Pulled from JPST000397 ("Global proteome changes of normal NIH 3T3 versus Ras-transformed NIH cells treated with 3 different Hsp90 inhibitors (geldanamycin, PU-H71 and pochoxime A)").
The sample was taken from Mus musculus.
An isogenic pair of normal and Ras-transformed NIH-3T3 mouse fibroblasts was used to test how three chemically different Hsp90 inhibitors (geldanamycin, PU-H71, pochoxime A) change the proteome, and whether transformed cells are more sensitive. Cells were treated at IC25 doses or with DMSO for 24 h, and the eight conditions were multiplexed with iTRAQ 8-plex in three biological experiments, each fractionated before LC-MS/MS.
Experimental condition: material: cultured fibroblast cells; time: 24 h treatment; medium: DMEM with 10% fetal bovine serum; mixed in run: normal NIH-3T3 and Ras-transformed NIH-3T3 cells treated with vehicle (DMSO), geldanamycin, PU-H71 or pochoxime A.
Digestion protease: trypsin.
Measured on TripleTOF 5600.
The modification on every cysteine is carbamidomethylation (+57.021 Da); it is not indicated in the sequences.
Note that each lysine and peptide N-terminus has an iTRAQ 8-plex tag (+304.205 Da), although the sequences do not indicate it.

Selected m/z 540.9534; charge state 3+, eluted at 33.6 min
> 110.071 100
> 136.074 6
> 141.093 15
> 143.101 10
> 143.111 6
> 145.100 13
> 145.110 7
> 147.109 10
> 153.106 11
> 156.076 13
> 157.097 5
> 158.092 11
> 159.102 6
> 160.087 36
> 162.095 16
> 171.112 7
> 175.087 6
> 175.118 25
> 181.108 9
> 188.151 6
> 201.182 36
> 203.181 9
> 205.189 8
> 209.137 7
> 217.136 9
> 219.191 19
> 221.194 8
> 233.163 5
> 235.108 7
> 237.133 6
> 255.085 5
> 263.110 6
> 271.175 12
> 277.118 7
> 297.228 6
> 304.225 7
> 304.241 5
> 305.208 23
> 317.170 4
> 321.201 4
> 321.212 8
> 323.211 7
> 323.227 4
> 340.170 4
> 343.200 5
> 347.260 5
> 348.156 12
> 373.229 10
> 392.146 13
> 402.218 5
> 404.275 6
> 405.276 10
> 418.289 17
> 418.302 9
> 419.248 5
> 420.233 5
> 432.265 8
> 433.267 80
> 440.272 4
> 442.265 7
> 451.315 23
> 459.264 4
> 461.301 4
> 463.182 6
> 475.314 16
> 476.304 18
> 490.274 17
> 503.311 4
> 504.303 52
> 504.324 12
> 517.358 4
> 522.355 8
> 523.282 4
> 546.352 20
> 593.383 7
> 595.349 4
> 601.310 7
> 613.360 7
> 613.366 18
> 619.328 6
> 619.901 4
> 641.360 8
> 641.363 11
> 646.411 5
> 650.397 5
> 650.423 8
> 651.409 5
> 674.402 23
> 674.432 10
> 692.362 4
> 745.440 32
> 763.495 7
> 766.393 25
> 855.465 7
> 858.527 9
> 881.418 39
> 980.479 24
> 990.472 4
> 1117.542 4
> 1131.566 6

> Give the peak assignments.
{"175.118": "y1+", "419.248": "y3+", "490.274": "y4+", "619.328": "y5+", "766.393": "y6+", "881.418": "y7+", "980.479": "y8+", "1117.542": "y9+", "433.267": "b1+", "504.303": "b2+", "641.363": "b3+", "855.465": "b5+", "1131.566": "b7+", "158.092": "y1-NH3+", "271.175": "y2-NH3+", "402.218": "y3-NH3+", "237.133": "y4-NH3++", "601.310": "y5-H2O+", "405.276": "a1+", "476.304": "a2+", "613.366": "a3+", "277.118": "internal-FE", "348.156": "internal-FEA", "392.146": "internal-DFE", "463.182": "internal-DFEA", "110.071": "immonium H", "305.208": "cleaved tag"}

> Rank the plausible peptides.
QAHVDFEAMLR
Assignment confidence: 99%

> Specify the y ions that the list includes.
y1, y3, y4, y5, y6, y7, y8 and y9.

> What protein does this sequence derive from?
Splicing factor YJU2 (Yju2, Q9D6J3), residues 164 to 174.